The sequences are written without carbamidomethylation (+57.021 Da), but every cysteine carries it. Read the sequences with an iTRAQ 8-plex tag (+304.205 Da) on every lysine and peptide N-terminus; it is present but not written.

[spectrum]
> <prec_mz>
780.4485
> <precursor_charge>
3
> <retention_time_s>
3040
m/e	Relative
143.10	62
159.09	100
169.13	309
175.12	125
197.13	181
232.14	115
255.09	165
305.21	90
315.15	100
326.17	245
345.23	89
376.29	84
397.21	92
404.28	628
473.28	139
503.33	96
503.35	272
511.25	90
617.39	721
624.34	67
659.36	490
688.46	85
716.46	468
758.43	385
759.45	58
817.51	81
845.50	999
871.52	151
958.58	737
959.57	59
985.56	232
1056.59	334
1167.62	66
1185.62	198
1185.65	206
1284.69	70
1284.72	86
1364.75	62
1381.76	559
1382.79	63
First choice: VVNVELPVEANLVWQLGR
ID confidence: firm, 99%
Molecular formula: C100[13C]7H175N28[15N]O29 | Cleavages seen: 17 of 17 | Protein match: Heat shock protein 105 kDa (Hsph1, Q61699) | Precursor neutral mass: 2338.324 Da | Residues the ladder does not order: none
Fragment matches: b5 = 845.50 | b6 = 958.58 | b3 = 617.39 | b1 = 404.28 | y12 = 1381.76 | y5 = 659.36 | b4 = 716.46 | y6 = 758.43 | y9 = 1056.59 | int(PV-28) = 169.13 | b2 = 503.35 | int(PVE) = 326.17 | y8 = 985.56 | y10 = 1185.65 | int(PV) = 197.13 | y7 = 871.52 | y4 = 473.28 | y1 = 175.12 | y2 = 232.14 | immonium W = 159.09 | int(WQ) = 315.15 | int(PVEA) = 397.21 | cleaved tag = 305.21 | int(PVEAN) = 511.25 | y3 = 345.23 | y11 = 1284.72 | a4 = 688.46 | a1 = 376.29 | a5 = 817.51 | int(PVEANL) = 624.34 | y10-18 = 1167.62 | y12-17 = 1364.75

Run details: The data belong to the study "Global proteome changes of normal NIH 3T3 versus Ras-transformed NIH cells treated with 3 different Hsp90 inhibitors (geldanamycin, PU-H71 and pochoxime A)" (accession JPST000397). Origin (species): Mus musculus. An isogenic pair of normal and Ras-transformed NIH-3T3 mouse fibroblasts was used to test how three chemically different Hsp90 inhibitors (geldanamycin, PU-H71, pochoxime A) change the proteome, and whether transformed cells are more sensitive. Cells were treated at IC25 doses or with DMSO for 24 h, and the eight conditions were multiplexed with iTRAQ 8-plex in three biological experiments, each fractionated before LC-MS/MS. Conditions of this sample: material: cultured fibroblast cells; time: 24 h treatment; medium: DMEM with 10% fetal bovine serum; mixed in run: normal NIH-3T3 and Ras-transformed NIH-3T3 cells treated with vehicle (DMSO), geldanamycin, PU-H71 or pochoxime A. Proteins were subjected to digestion with trypsin. Spectra were acquired on TripleTOF 5600.